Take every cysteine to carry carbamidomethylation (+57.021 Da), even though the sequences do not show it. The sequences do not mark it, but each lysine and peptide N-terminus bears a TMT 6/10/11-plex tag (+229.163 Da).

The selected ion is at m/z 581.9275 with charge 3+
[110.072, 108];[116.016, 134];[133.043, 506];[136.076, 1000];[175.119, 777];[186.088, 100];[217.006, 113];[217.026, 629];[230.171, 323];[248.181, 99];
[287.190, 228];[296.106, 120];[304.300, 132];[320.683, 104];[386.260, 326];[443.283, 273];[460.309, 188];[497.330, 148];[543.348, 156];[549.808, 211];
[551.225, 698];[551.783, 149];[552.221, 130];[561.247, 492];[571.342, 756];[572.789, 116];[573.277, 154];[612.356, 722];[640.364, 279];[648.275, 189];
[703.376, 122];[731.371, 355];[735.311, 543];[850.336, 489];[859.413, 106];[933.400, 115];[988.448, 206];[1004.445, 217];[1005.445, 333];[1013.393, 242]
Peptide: GVGQCYDSSPCER (confident)
Modified residues: only the fixed ones; Elemental formula: C67[13C]4H111N20[15N]O26S2; Calculated monoisotopic mass: 1742.7555 Da; Mass error: +3.0 ppm; Explained intensity: 57%; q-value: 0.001; Precursor neutral mass: 1742.761 Da
Annotated peaks: imm C(cam) (133.043); imm Y (136.076); y1 (175.119); GQ internal (186.088); cleaved tag (230.171); b1 (287.190); b2 (386.260); b3 (443.283); a4 (543.348); y4 (561.247); b4 (571.342); y5 (648.275); a5 (703.376); b5 (731.371); y6 (735.311); y7 (850.336); y8 (1013.393)
Probable second peptide in the scan: GPLDCSER (2+), giving b3 (497.330); y4 (551.225); b4 (612.356); b6 (859.413)

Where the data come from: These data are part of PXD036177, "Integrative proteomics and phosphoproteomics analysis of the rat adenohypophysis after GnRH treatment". The sample comes from Rattus norvegicus. Recorded for this sample: material: adenohypophysis; multiplexed conditions: negative control and GnRH (gonadorelin) treated. Protein cleavage by trypsin. MS2 spectra: HCD, acquired on Q Exactive HF.